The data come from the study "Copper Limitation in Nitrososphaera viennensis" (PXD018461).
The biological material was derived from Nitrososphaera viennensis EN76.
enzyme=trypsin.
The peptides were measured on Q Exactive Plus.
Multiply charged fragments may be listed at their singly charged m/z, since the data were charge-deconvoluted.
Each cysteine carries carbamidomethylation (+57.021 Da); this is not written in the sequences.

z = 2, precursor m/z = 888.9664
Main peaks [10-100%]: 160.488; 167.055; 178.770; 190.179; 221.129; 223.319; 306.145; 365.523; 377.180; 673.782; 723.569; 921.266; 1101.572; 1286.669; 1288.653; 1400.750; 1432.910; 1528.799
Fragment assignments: 1101.572 = y8 | 1400.750 = y11 +LSV | 1528.799 = y13 +GA | 306.145 = b3 +TFG | 377.180 = b4 +A | 221.129 = a2
Proposed peptide: TFGALSVTYNEKYRK - highly likely, 90%
Modified residues: none
Molecular formula: C81H125N21O24
Monoisotopic mass: 1775.9206 Da
Bonds covered: 4 of 14
Organism: Nitrososphaera viennensis
Stretches of unproven order: T1-F2, L5-V7, T8-K15